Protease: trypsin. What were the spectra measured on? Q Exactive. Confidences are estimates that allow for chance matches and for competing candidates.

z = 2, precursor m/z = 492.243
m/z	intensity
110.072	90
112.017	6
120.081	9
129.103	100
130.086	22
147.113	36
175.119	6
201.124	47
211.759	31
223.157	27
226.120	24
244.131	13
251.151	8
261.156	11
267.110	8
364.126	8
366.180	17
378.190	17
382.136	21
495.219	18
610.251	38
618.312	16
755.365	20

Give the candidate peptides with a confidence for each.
{"DIHEDINK": "99%"}

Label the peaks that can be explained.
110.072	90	imm H
112.017	6	none
120.081	9	none
129.103	100	y1-H2O
130.086	22	y1-NH3
147.113	36	y1
175.119	6	none
201.124	47	a2
211.759	31	none
223.157	27	int(IH-CO)
226.120	24	none
244.131	13	y2-NH3
251.151	8	int(IH)
261.156	11	y2
267.110	8	int(HE)
364.126	8	int(HED-H2O)
366.180	17	b3
378.190	17	y6 2+
382.136	21	int(HED)
495.219	18	b4
610.251	38	b5
618.312	16	y5
755.365	20	y6

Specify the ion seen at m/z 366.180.
The ion observed at m/z 366.180 is b3. It represents the first 3 residues (DIH), charge 1+.

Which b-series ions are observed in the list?
b3, b4 and b5.

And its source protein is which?
Bifunctional malic/malolactic enzyme (ytsJ, O34962), residues 46 to 53.

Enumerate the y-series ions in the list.
y1, y2, y5 and y6.